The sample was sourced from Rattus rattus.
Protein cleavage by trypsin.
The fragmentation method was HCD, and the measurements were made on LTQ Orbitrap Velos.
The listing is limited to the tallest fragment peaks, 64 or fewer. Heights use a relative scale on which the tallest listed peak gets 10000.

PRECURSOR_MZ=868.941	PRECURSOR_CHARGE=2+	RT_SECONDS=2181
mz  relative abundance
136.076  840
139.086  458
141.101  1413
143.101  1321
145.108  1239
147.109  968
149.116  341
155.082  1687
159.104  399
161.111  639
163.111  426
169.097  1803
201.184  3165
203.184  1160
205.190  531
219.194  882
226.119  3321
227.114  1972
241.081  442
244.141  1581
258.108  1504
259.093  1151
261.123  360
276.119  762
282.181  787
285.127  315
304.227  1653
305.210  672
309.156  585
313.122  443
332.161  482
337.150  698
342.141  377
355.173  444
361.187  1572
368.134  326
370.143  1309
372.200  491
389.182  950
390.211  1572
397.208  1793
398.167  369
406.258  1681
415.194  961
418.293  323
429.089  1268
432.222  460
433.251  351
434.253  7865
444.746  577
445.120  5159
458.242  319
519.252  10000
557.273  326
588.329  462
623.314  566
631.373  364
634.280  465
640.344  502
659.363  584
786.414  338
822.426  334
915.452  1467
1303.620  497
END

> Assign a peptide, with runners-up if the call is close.
[iTRAQ8plex]-EPGAYPALDSRQE
Chance of being right: 0.99

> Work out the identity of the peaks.
136.076 (imm. Y) | 226.119 (internal-PGA) | 258.108 (y2-H2O) | 259.093 (y2-NH3) | 276.119 (y2) | 282.181 (internal-PAL) | 305.210 (whole tag) | 332.161 (internal-AYP) | 372.200 (internal-SRQ) | 389.182 (internal-PGAY) | 397.208 (internal-PALD) | 406.258 (a1) | 415.194 (y3-NH3) | 432.222 (y3) | 434.253 (b1) | 519.252 (y4) | 557.273 (internal-PGAYPA) | 588.329 (b3) | 631.373 (a4) | 634.280 (y5) | 640.344 (internal-PALDSR) | 659.363 (b4) | 786.414 (b12-H2O²⁺) | 822.426 (b5) | 915.452 (y8) | 1303.620 (y12)